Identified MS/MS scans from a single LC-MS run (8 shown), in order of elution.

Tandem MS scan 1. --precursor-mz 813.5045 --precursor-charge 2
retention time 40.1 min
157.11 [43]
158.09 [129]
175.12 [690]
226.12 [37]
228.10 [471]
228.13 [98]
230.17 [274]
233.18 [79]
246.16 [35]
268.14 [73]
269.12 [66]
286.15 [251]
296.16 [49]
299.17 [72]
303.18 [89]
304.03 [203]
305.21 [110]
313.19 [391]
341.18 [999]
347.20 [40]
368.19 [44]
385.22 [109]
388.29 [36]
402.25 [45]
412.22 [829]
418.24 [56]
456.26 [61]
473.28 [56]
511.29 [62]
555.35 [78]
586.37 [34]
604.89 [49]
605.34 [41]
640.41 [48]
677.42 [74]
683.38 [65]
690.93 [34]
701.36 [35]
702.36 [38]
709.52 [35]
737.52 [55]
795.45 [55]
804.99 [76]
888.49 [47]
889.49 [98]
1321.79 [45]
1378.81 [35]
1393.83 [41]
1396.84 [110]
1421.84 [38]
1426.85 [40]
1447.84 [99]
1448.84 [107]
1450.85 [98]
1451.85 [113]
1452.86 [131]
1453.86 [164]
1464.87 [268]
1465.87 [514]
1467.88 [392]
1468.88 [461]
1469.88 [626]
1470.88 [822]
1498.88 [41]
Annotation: 157.11 [y1-18]; 158.09 [y1-17]; 175.12 [y1]; 246.16 [y2]; 305.21 [cleaved tag]; 347.20 [y3]; 418.24 [y4]; 701.36 [y7-17]; 702.36 [y7-17 isotope]; 709.52 [a1]; 737.52 [b1]; 888.49 [y9]; 889.49 [y9 isotope]
What it could be:
- [TMTpro]-K[TMTpro]GLNSVATAR selected as M+1: good, 85%
PTMs: a TMTpro tag on the N-terminus and a TMTpro tag on K1
Protein: Epoxide hydrolase 1 (Ephx1, P07687)

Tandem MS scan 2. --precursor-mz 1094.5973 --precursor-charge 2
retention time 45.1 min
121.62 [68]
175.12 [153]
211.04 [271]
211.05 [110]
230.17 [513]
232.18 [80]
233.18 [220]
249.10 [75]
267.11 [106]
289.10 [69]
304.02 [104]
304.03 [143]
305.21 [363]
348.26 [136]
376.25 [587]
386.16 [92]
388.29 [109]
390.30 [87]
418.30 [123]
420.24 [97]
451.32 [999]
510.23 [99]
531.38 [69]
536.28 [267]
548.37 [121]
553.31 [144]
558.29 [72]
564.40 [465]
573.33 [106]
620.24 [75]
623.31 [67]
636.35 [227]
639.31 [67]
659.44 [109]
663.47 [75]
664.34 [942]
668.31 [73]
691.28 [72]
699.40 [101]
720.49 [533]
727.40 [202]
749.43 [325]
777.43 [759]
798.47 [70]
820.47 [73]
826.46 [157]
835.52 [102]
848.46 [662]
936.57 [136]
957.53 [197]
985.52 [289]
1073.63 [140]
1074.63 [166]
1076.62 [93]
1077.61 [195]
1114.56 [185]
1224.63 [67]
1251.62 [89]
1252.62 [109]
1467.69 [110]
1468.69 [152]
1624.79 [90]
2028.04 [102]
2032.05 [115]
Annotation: 249.10 [internal HE-18]; 267.11 [internal HE]; 289.10 [internal C[Carbamidomethyl]Q]; 305.21 [cleaved tag]; 348.26 [a1]; 376.25 [b1]; 451.32 [y1]; 536.28 [b2]; 564.40 [y2]; 636.35 [a3]; 663.47 [y3]; 664.34 [b3]; 720.49 [y4]; 749.43 [a4]; 777.43 [b4]; 820.47 [a5]; 826.46 [y12(2+)]; 835.52 [y5]; 848.46 [b5]; 936.57 [y6]; 957.53 [a6]; 985.52 [b6]; 1073.63 [y7]; 1074.63 [y7 isotope]; 1114.56 [b7]; 1251.62 [b8]; 1252.62 [b8 isotope]; 1467.69 [b10]; 1468.69 [b10 isotope]
What it could be:
- [TMTpro]-AC[Carbamidomethyl]QIAHEHTDGVIK[TMTpro] selected as M+1: firm, 99%
PTMs: a TMTpro tag on the N-terminus, carbamidomethylation on C2 and a TMTpro tag on K14

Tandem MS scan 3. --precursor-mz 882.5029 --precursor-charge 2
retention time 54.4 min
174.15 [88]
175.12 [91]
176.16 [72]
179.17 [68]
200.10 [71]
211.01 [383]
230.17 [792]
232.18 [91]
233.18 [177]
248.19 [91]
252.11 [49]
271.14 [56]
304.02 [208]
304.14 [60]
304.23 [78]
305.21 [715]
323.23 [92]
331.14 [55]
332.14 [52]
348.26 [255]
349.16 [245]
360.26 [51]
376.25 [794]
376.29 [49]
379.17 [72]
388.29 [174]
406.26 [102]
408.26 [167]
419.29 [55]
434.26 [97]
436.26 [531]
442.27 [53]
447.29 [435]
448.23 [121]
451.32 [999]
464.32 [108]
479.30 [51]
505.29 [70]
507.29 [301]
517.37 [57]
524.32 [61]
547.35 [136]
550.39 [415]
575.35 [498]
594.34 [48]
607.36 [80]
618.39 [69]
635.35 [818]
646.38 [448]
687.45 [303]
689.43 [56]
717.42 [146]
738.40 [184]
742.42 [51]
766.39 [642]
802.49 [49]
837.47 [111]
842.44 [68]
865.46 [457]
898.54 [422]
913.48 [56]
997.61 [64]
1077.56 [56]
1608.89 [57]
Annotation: 305.21 [cleaved tag]; 331.14 [internal AQM]; 349.16 [internal PNH]; 408.26 [a1]; 436.26 [b1]; 448.23 [internal VPNH]; 451.32 [y1]; 479.30 [a2]; 507.29 [b2]; 550.39 [y2]; 607.36 [a3]; 635.35 [b3]; 687.45 [y3]; 738.40 [a4]; 766.39 [b4]; 837.47 [a5]; 865.46 [b5]; 898.54 [y5]; 997.61 [y6]
What it could be:
- [TMTpro]-MAQMVPNHVK[TMTpro] selected as M+1: firm, 99%
PTMs: a TMTpro tag on the N-terminus and a TMTpro tag on K10
Protein: Epoxide hydrolase 1 (Ephx1, P07687)

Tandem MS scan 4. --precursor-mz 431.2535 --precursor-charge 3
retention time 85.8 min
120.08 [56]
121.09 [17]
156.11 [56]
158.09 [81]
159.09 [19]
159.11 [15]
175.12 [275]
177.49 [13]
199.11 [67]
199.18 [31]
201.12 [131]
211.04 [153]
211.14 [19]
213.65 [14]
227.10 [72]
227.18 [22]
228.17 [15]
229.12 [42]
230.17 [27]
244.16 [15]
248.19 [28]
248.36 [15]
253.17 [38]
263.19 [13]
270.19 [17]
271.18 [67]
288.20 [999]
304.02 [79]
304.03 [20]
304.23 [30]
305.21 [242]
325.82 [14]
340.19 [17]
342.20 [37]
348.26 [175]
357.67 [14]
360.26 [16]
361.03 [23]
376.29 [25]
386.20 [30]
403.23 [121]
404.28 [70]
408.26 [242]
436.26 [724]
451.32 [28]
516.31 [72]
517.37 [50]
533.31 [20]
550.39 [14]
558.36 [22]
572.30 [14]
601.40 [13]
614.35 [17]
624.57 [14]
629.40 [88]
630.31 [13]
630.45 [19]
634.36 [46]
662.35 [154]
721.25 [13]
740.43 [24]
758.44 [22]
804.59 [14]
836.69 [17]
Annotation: 158.09 [y1-17]; 175.12 [y1]; 199.11 [internal PE-28]; 199.18 [internal LI-28]; 201.12 [internal ID-28]; 227.10 [internal PE]; 227.18 [internal LI]; 229.12 [internal ID]; 270.19 [y2-18]; 271.18 [y2-17]; 288.20 [y2]; 305.21 [cleaved tag]; 340.19 [internal PEL]; 342.20 [internal LID]; 386.20 [y3-17]; 403.23 [y3]; 408.26 [a1]; 436.26 [b1]; 516.31 [y4]; 533.31 [b2]; 629.40 [y5]; 634.36 [a3]; 662.35 [b3]; 740.43 [y6-18]; 758.44 [y6]
What it could be:
- [TMTpro]-MPELIDIR selected as M+1: firm, 99%
PTMs: a TMTpro tag on the N-terminus
Protein: Long-chain-fatty-acid--CoA ligase 1 (Acsl1, P18163)

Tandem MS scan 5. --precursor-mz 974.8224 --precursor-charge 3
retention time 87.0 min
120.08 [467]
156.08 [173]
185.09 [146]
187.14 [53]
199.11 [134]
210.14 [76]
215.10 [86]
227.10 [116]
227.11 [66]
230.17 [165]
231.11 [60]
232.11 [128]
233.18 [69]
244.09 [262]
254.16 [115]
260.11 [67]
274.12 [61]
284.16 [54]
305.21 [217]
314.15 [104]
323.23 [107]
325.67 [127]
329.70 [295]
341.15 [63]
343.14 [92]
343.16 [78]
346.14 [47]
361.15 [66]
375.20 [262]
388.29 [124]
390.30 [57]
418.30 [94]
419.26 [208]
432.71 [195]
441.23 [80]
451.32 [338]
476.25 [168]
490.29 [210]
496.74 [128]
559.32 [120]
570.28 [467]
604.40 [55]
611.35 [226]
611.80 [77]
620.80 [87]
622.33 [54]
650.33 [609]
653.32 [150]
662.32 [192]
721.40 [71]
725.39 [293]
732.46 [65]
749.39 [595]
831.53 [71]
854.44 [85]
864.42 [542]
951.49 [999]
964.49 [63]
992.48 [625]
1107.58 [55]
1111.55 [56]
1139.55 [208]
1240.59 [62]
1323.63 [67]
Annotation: 120.08 [Imm-F]; 199.11 [internal PE-28]; 215.10 [internal VD]; 227.10 [internal PE]; 232.11 [internal C[Carbamidomethyl]V-28]; 244.09 [internal DQ]; 260.11 [internal C[Carbamidomethyl]V]; 274.12 [internal LC[Carbamidomethyl]]; 305.21 [cleaved tag]; 341.15 [internal PEN]; 343.14 [internal C[Carbamidomethyl]VT-18]; 343.16 [internal VDQ]; 361.15 [internal C[Carbamidomethyl]VT]; 419.26 [b1]; 451.32 [y1]; 476.25 [y5(2+)]; 490.29 [b2]; 611.35 [y2]; 622.33 [a3]; 650.33 [b3]; 721.40 [a4]; 725.39 [y3]; 749.39 [b4]; 854.44 [y4]; 864.42 [b5]; 951.49 [y5]; 964.49 [a6]; 992.48 [b6]; 1107.58 [y7]; 1111.55 [a7]; 1139.55 [b7]; 1240.59 [b8]; 1323.63 [b9-18]
What it could be:
- [TMTpro]-NAC[Carbamidomethyl]VDQFTTLC[Carbamidomethyl]VTGVPENC[Carbamidomethyl]K[TMTpro] selected as M+1: firm, 99%
PTMs: a TMTpro tag on the N-terminus, carbamidomethylation on C3, carbamidomethylation on C11, carbamidomethylation on C19 and a TMTpro tag on K20
Protein: Xanthine dehydrogenase/oxidase (Xdh, P22985)

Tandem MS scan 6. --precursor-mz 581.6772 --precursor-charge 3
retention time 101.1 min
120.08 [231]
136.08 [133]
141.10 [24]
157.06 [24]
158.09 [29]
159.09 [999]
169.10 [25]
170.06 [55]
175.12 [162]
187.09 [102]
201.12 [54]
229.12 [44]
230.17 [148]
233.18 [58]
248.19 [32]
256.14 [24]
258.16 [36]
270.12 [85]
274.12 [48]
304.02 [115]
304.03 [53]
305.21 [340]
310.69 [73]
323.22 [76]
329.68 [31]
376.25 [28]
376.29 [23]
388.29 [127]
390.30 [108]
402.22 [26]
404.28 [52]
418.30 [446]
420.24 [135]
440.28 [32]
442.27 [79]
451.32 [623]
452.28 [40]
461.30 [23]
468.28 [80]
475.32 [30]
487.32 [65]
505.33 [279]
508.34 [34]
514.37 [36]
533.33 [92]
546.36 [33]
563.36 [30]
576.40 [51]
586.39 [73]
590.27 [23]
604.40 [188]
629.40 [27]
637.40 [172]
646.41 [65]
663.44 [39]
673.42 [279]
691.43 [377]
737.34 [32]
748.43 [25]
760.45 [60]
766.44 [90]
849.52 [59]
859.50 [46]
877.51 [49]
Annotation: 159.09 [Imm-W]; 201.12 [internal VE-28]; 229.12 [internal VE]; 274.12 [internal SW]; 305.21 [cleaved tag]; 310.69 [y2-17(2+)]; 390.30 [a1]; 418.30 [b1]; 451.32 [y1]; 487.32 [b2-18]; 505.33 [b2]; 576.40 [a3]; 586.39 [b3-18]; 604.40 [b3]; 637.40 [y2]; 663.44 [a4]; 673.42 [b4-18]; 691.43 [b4]; 748.43 [y3-18]; 766.44 [y3]; 849.52 [a5]; 859.50 [b5-18]; 877.51 [b5]
What it could be:
- [TMTpro]-LSVSWVEWK[TMTpro] selected as M+1: firm, 99%
PTMs: a TMTpro tag on the N-terminus and a TMTpro tag on K9
Protein: Perilipin (Plin2, A0A8I6AJ35)

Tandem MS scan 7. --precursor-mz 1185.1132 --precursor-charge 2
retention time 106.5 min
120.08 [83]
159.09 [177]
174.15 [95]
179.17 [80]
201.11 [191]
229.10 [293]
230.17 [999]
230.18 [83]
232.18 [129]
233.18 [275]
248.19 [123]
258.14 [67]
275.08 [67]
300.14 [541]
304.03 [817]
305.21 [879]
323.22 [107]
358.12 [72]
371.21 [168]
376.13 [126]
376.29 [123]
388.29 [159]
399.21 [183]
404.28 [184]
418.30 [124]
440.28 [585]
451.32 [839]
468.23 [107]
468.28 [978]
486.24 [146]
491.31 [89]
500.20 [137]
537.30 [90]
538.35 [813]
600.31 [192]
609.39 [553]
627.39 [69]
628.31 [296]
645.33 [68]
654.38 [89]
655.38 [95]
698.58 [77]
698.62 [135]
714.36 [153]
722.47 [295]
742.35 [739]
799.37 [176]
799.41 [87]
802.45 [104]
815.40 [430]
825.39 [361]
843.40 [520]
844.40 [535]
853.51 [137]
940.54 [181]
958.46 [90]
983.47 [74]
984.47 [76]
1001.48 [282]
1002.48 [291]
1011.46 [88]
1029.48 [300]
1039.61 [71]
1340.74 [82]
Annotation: 159.09 [Imm-W]; 201.11 [internal PM-28]; 229.10 [internal PM]; 258.14 [internal AVS]; 275.08 [internal C[Carbamidomethyl]N]; 300.14 [internal PMA]; 305.21 [cleaved tag]; 358.12 [internal C[Carbamidomethyl]NT-18]; 376.13 [internal C[Carbamidomethyl]NT]; 399.21 [internal PMAV]; 440.28 [a1]; 451.32 [y1]; 468.28 [b1]; 486.24 [internal PMAVS]; 538.35 [y2]; 600.31 [a2]; 609.39 [y3]; 628.31 [b2]; 714.36 [a3]; 722.47 [y4]; 742.35 [b3]; 815.40 [a4]; 825.39 [b4-18]; 843.40 [b4]; 844.40 [b4 isotope]; 853.51 [y5]; 940.54 [y6]; 1001.48 [a5]; 1002.48 [a5 isotope]; 1011.46 [b5-18]; 1029.48 [b5]; 1039.61 [y7]
What it could be:
- [TMTpro]-YC[Carbamidomethyl]NTWPMAVSMLASK[TMTpro] selected as M+2: firm, 99%
PTMs: a TMTpro tag on the N-terminus, carbamidomethylation on C2 and a TMTpro tag on K15
Protein: Sorbitol dehydrogenase (Sord, P27867)

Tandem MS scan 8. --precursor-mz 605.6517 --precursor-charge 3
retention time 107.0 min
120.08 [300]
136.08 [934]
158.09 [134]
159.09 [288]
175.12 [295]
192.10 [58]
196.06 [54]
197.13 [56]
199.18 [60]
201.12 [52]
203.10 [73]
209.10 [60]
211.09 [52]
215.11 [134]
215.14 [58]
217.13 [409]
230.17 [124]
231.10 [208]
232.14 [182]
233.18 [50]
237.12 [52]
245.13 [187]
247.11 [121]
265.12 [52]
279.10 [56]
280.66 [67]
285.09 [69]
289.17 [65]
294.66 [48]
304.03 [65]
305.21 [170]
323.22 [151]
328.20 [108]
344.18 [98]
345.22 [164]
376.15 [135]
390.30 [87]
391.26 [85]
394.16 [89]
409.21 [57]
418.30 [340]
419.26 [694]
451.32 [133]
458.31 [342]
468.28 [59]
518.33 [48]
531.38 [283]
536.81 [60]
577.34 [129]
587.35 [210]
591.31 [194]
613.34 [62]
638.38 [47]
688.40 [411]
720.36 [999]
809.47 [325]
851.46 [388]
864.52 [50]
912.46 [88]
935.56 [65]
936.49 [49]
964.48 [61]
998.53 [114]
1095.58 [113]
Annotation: 120.08 [Imm-F]; 136.08 [Imm-Y]; 158.09 [y1-17]; 159.09 [Imm-W]; 175.12 [y1]; 203.10 [internal TE-28]; 215.11 [y2-17]; 217.13 [internal PF-28]; 231.10 [internal TE]; 232.14 [y2]; 237.12 [internal YT-28]; 245.13 [internal PF]; 247.11 [internal YT-18]; 265.12 [internal YT]; 305.21 [cleaved tag]; 328.20 [y3-17]; 344.18 [internal TEI]; 345.22 [y3]; 376.15 [internal YTE-18]; 391.26 [a1]; 394.16 [internal YTE]; 419.26 [b1]; 458.31 [y4]; 577.34 [a2]; 587.35 [y5]; 688.40 [y6]; 720.36 [b3]; 851.46 [y7]; 936.49 [a5]; 964.48 [b5]; 998.53 [y8]; 1095.58 [y9]
What it could be:
- [TMTpro]-NWDPFYTEILGR: firm, 99%
PTMs: a TMTpro tag on the N-terminus

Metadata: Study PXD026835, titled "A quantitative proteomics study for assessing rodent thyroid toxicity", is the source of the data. The sample under study is from Rattus norvegicus. Protease for the digest: trypsin. Note that the data were acquired on Q Exactive HF with HCD fragmentation.